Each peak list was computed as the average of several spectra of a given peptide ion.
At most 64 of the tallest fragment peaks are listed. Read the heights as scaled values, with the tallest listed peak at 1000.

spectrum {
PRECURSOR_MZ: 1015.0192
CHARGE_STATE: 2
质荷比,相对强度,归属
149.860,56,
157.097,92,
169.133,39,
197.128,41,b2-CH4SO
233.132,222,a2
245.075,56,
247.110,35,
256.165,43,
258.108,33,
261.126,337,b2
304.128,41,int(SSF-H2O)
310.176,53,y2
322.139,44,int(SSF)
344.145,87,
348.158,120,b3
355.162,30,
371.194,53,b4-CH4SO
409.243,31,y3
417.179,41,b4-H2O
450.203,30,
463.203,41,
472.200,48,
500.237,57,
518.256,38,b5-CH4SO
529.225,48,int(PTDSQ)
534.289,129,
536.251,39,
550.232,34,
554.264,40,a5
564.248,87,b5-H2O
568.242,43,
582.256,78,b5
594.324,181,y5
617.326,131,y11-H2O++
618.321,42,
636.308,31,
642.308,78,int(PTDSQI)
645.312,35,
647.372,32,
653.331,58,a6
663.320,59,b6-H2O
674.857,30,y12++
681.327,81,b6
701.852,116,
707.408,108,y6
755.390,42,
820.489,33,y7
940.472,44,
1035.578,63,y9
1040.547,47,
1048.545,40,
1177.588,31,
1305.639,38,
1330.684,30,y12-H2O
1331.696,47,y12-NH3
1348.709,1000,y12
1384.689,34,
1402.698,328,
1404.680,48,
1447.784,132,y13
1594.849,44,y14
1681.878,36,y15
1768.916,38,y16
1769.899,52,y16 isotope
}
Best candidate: M[Oxidation]LSSFVPTDSQIIGQVYK, probability 99%
Mods: oxidation on M1; Formula: C91H145N21O29S; Calculated mass: 2028.0238 Da; Bonds covered: 11 of 17; Source protein: Uncharacterized protein YjeI (yjeI, P0AF70)

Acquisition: The sample originates from Escherichia coli. How were the ions fragmented? By HCD.